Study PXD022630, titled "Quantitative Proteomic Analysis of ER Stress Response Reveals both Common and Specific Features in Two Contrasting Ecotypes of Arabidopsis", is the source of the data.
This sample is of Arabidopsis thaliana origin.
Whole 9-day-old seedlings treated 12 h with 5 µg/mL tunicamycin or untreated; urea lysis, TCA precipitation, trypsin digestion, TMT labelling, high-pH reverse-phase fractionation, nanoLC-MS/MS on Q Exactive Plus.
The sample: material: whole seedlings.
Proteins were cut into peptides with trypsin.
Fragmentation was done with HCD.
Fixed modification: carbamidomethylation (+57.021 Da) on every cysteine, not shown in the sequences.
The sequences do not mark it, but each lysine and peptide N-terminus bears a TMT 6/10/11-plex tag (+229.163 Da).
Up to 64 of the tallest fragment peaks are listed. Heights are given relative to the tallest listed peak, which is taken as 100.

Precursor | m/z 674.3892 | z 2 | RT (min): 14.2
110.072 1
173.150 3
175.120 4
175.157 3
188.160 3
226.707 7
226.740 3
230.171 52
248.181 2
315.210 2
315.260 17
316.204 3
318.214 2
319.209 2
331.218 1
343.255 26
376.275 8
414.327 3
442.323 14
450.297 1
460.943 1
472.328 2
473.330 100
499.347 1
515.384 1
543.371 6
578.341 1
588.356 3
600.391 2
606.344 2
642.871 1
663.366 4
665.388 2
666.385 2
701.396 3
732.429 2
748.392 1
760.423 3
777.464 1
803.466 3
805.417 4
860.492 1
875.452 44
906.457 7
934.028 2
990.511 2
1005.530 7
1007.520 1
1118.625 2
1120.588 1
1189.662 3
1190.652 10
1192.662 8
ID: IVTGCDPK
How sure: 90%
Alternative assignments: -
Elemental formula: C53[13C]8H104N12[15N]2O17S | Calculated monoisotopic mass: 1346.7634 Da | Neutral mass: 1346.764 Da | Order not fixed by the main ion series: none
Annotation: 230.17 = tag ion, 315.26 = a(1), 343.26 = b(1), 376.28 = y(1), 414.33 = a(2), 442.32 = b(2), 473.33 = y(2), 543.37 = b(3), 588.36 = y(3), 600.39 = b(4), 665.39 = parent-18^2+, 732.43 = a(5), 748.39 = y(4), 760.42 = b(5), 805.42 = y(5), 875.45 = b(6), 906.46 = y(6), 1005.53 = y(7)